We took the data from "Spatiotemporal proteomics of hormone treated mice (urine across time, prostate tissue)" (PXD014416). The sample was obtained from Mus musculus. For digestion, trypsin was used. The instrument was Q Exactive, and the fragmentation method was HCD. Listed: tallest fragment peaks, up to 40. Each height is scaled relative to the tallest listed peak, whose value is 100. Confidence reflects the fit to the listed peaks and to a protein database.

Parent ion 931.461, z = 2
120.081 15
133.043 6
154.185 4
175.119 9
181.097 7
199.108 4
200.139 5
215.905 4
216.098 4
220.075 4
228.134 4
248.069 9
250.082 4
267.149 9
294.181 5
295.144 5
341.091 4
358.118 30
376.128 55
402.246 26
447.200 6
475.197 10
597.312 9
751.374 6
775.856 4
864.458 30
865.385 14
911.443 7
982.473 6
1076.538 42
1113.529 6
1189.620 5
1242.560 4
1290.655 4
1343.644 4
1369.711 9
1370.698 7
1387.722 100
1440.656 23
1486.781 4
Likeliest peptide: C(+57.02)SQVPTLPDISFDLGGR - very high
Modifications: carbamidomethylation on C1
Calculated mass: 1860.9040 Da
Intensity explained: 78%
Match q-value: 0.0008
Residues the ladder does not order: C1-S2, P5-T6, P8-D9, S11-D13, L14-G16
Matched peaks: y13+ at 1387.72; b3+ at 376.13; y10+ at 1076.54; y8+ at 864.46; b3-H2O+ at 358.12; y4+ at 402.25; immonium F at 120.08; b4+ at 475.20; y13-H2O+ at 1369.71; y1+ at 175.12; b2+ at 248.07; internal PT-H2O at 181.10; y13-NH3+ at 1370.70; a4+ at 447.20; a1+ at 133.04; y7+ at 751.37; y11+ at 1189.62; internal QV-CO at 200.14; internal SQ at 216.10; y14+ at 1486.78; internal QV at 228.13; a2+ at 220.08; internal PT at 199.11